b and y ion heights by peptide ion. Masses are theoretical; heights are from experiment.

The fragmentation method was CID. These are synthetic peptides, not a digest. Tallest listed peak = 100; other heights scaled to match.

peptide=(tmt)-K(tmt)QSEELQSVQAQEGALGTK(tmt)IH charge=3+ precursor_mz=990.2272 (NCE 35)
313.713	2.0% (y3^2)
392.748	1.0% (y5^2)
401.763	2.0% (b3^2)
449.290	3.0% (y6^2)
466.284	4.0% (b4^2)
484.808	3.0% (y7^2)
513.319	9.0% (y8^2)
530.806	18.0% (b5^2)
577.840	3.0% (y9^2)
587.428	20.0% (b1)
626.419	12.0% (y3)
641.869	5.0% (y10^2)
651.377	54.0% (b7^2)
677.388	11.0% (y11^2)
694.893	40.0% (b8^2)
715.487	5.0% (b2)
727.466	17.0% (y4)
741.417	3.0% (y12^2)
744.427	28.0% (b9^2)
784.488	77.0% (y5)
790.952	7.0% (y13^2)
802.519	3.0% (b3)
808.456	76.0% (b10^2)
834.468	12.0% (y14^2)
843.975	54.0% (b11^2)
897.572	42.0% (y6)
898.497	19.0% (y15^2)
908.004	49.0% (b12^2)
931.561	10.0% (b4)
955.039	9.0% (y16^2)
968.609	21.0% (y7)
972.526	51.0% (b13^2)
1001.036	27.0% (b14^2)
1019.560	2.0% (y17^2)
1025.630	57.0% (y8)
1036.555	100.0% (b15^2)
1060.604	14.0% (b5)
1084.081	9.0% (y18^2)
1093.097	85.0% (b16^2)
1121.608	28.0% (b17^2)
1127.597	7.0% (y19^2)
1154.673	33.0% (y9)
1172.131	10.0% (b18^2)
1173.688	16.0% (b6)
1191.627	2.0% (y20^2)
1282.732	17.0% (y10)
1301.747	22.0% (b7)
1350.760	31.0% (b19^2)
1353.769	31.0% (y11)
1388.779	12.0% (b8)
1407.302	41.0% (b20^2)
1481.827	11.0% (y12)
1487.847	17.0% (b9)
1580.896	4.0% (y13)
1615.906	12.0% (b10)
1667.928	4.0% (y14)
1686.943	8.0% (b11)
1815.001	2.0% (b12)
1944.044	4.0% (b13)

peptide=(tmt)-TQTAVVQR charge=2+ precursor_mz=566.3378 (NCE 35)
175.119	17.0% (y1)
251.161	2.0% (y4^2)
303.178	13.0% (y2)
331.218	19.0% (b1)
402.246	12.0% (y3)
459.276	14.0% (b2)
501.314	10.0% (y4)
560.324	15.0% (b3)
572.352	8.0% (y5)
631.361	44.0% (b4)
673.399	21.0% (y6)
730.430	100.0% (b5)
801.458	40.0% (y7)
829.498	68.0% (b6)
957.557	51.0% (b7)

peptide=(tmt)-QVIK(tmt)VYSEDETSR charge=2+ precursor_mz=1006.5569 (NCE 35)
358.229	33.0% (b1)
363.199	21.0% (y3)
457.297	34.0% (b2)
492.241	94.0% (y4)
493.707	19.0% (y8^2)
570.381	30.0% (b3)
595.389	9.0% (b6^2)
607.268	36.0% (y5)
638.905	6.0% (b7^2)
703.426	6.0% (b8^2)
721.870	16.0% (y10^2)
736.311	8.0% (y6)
760.940	58.0% (b9^2)
778.412	16.0% (y11^2)
823.343	30.0% (y7)
825.461	25.0% (b10^2)
827.946	33.0% (y12^2)
875.985	16.0% (b11^2)
919.501	33.0% (b12^2)
927.639	100.0% (b4)
986.406	49.0% (y8)
1026.708	41.0% (b5)
1085.475	39.0% (y9)
1189.771	32.0% (b6)
1276.803	8.0% (b7)
1405.846	26.0% (b8)
1442.732	32.0% (y10)
1520.872	98.0% (b9)
1555.817	23.0% (y11)
1649.915	17.0% (b10)
1654.885	15.0% (y12)
1750.963	3.0% (b11)
1837.995	14.0% (b12)